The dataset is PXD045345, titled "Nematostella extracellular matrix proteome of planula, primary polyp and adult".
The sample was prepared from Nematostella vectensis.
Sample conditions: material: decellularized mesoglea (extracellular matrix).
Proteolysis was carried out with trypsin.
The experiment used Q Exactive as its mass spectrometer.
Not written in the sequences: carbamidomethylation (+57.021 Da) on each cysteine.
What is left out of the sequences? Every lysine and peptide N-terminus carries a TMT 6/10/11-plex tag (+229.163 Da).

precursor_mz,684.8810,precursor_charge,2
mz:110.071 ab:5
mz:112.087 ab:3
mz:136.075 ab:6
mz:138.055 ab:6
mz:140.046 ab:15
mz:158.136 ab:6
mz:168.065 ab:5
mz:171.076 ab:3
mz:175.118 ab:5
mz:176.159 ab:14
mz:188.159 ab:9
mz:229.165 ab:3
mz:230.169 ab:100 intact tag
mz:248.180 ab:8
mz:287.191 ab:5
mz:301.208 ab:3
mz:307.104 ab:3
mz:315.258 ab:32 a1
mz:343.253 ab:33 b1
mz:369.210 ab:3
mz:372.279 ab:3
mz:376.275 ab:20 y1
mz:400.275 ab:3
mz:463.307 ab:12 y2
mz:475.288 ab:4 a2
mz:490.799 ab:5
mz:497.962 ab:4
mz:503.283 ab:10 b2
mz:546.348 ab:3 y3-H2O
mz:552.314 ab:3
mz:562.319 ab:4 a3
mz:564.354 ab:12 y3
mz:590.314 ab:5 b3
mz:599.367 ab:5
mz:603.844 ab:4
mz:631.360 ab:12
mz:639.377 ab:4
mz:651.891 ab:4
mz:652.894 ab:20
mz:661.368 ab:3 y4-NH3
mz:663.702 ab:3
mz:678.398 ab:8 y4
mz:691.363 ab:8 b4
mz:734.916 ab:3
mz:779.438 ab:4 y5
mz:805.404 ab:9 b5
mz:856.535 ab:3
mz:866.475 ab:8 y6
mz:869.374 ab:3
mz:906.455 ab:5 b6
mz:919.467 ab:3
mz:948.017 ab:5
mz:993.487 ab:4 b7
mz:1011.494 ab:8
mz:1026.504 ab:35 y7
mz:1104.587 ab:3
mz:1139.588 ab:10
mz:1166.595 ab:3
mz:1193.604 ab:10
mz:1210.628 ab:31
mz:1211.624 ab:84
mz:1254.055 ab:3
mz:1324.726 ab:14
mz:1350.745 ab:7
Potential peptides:
1) ICSTNTSK	99%
Modified residues: only the fixed ones
Formula: C51[13C]8H103N13[15N]2O19S
Error: -0.7 ppm
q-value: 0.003
Taxon: Nematostella vectensis
Neutral mass: 1367.747 Da